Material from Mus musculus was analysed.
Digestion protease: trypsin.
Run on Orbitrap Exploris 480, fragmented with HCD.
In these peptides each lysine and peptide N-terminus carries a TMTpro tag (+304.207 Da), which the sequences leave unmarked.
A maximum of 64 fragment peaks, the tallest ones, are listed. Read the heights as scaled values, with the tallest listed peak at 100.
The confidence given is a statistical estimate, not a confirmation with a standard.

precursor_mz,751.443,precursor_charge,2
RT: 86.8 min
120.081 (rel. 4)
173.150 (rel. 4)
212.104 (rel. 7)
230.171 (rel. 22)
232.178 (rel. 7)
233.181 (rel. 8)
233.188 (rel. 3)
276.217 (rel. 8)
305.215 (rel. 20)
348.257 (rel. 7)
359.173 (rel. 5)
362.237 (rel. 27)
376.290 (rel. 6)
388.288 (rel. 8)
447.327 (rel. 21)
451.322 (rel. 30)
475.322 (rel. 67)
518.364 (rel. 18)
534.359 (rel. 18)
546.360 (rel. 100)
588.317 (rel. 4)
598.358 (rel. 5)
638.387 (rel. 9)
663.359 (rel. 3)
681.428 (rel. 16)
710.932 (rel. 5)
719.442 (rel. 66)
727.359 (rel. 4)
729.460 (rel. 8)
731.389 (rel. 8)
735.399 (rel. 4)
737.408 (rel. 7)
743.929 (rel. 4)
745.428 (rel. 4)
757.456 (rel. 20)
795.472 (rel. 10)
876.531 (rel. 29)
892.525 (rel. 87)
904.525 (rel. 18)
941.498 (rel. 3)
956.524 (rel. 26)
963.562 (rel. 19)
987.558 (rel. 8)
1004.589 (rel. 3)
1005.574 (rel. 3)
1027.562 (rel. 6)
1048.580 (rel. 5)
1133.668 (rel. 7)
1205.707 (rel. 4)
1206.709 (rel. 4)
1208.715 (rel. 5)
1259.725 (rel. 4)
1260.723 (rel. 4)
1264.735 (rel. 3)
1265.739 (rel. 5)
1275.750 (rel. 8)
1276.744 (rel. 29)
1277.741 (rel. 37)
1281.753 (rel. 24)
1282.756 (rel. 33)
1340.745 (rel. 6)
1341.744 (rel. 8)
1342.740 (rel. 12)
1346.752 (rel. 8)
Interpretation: GLAPNFM[Oxidation]K
Reliability: 50%
Also possible: GIAPNFM[Oxidation]K (50%)
The sequence fits with Ile and with Leu.
Observed mass: 1500.871 Da
Interpreted peaks (first sequence):
120.081 (rel. 4) "imm(F)"
173.150 (rel. 4) "?"
212.104 (rel. 7) "?"
230.171 (rel. 22) "?"
232.178 (rel. 7) "?"
233.181 (rel. 8) "?"
233.188 (rel. 3) "?"
276.217 (rel. 8) "?"
305.215 (rel. 20) "whole tag"
348.257 (rel. 7) "?"
359.173 (rel. 5) "internal PNF"
362.237 (rel. 27) "b1"
376.290 (rel. 6) "?"
388.288 (rel. 8) "?"
447.327 (rel. 21) "a2"
451.322 (rel. 30) "y1"
475.322 (rel. 67) "b2"
518.364 (rel. 18) "a3"
534.359 (rel. 18) "y2-CH4SO"
546.360 (rel. 100) "b3"
588.317 (rel. 4) "?"
598.358 (rel. 5) "y2"
638.387 (rel. 9) "?"
663.359 (rel. 3) "?"
681.428 (rel. 16) "y3-CH4SO"
710.932 (rel. 5) "?"
719.442 (rel. 66) "p-CH4SO^2"
727.359 (rel. 4) "?"
729.460 (rel. 8) "a5"
731.389 (rel. 8) "?"
735.399 (rel. 4) "?"
737.408 (rel. 7) "?"
743.929 (rel. 4) "?"
745.428 (rel. 4) "y3"
757.456 (rel. 20) "b5"
795.472 (rel. 10) "y4-CH4SO"
876.531 (rel. 29) "a6"
892.525 (rel. 87) "y5-CH4SO"
904.525 (rel. 18) "b6"
941.498 (rel. 3) "?"
956.524 (rel. 26) "y5"
963.562 (rel. 19) "y6-CH4SO"
987.558 (rel. 8) "b7-CH4SO"
1004.589 (rel. 3) "?"
1005.574 (rel. 3) "?"
1027.562 (rel. 6) "y6"
1048.580 (rel. 5) "?"
1133.668 (rel. 7) "?"
1205.707 (rel. 4) "?"
1206.709 (rel. 4) "?"
1208.715 (rel. 5) "?"
1259.725 (rel. 4) "?"
1260.723 (rel. 4) "?"
1264.735 (rel. 3) "?"
1265.739 (rel. 5) "?"
1275.750 (rel. 8) "?"
1276.744 (rel. 29) "?"
1277.741 (rel. 37) "?"
1281.753 (rel. 24) "?"
1282.756 (rel. 33) "?"
1340.745 (rel. 6) "?"
1341.744 (rel. 8) "?"
1342.740 (rel. 12) "?"
1346.752 (rel. 8) "?"